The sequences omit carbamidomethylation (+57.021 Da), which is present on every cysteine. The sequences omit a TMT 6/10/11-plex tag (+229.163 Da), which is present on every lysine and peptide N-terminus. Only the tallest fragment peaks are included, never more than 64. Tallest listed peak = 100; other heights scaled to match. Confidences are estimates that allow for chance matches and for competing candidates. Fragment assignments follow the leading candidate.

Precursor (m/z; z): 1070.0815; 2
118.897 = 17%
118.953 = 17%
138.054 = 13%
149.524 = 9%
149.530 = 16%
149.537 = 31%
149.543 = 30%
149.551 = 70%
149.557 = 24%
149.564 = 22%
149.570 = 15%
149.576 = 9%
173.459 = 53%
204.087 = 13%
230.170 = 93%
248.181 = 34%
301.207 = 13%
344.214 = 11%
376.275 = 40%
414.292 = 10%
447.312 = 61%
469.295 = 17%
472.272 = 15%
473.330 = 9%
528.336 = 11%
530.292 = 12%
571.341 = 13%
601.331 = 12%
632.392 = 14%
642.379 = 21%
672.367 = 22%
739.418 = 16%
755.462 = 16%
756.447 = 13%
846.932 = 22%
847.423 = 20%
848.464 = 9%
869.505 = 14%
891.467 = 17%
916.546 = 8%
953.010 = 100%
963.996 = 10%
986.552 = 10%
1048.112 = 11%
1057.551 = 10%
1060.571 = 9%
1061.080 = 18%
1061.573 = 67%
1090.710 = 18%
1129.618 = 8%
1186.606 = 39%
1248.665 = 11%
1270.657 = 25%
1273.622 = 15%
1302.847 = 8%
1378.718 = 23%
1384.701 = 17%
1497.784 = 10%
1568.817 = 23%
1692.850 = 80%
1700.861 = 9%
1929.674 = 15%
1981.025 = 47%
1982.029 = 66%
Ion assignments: tag ion 230.170 | b1+ 344.214 | y1+ 376.275 | y2+ 447.312 | b2+ 472.272 | b3+ 571.341 | b4+ 642.379 | b5+ 755.462 | b6+ 869.505 | prec-H2O++ 1061.080 | prec-NH3++ 1061.573 | y9+ 1270.657 | y10+ 1384.701 | y11+ 1497.784 | y12+ 1568.817 | b13+ 1692.850
Proposed peptide: NQVALNPQNTVFDAK plus a sodium ion in place of a proton (+21.982 Da), site not determined
P(correct): 90%
Organism: Homo sapiens
Precursor neutral mass: 2138.148 Da

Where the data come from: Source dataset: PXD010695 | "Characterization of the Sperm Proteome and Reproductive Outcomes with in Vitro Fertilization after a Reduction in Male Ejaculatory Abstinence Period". This sample is of Homo sapiens origin. Recorded for this sample: material: sperm from semen; clinical group: normal. Enzymatic digestion was performed using trypsin. Instrument: Orbitrap Fusion (fragmentation by HCD).